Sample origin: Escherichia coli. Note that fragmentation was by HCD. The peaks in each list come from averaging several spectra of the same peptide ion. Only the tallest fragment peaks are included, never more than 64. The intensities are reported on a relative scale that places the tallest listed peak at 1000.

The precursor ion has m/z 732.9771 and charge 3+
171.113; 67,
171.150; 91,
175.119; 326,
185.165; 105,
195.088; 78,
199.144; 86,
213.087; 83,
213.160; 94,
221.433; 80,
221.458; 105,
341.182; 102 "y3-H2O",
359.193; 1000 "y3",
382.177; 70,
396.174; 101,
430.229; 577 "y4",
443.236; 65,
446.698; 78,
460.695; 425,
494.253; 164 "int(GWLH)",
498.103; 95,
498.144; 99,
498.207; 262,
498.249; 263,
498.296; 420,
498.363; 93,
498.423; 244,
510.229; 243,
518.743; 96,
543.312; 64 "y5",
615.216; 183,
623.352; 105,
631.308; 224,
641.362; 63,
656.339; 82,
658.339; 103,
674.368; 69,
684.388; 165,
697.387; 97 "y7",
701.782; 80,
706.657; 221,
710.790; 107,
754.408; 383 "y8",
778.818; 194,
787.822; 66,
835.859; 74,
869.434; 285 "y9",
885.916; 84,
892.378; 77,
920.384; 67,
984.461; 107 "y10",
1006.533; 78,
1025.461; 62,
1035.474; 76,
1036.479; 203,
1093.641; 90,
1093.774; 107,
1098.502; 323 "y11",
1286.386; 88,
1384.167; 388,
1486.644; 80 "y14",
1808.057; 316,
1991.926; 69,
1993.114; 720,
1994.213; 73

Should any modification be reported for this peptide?
Yes. To report: phosphorylation on H1 and carbamidomethylation on C6.

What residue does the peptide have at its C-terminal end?
Lysine (K)

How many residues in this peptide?
It has 19 residues.

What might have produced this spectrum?
H[Phospho]GWLHC[Carbamidomethyl]EVNDDGPGIAPDK (high, 99%)

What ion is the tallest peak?
Peak at m/z 359.193, assigned y3: the last 3 residues (PDK), charge 1+.

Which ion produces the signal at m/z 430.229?
The peak at m/z 430.229 is y4: the last 4 residues (APDK), charge 1+.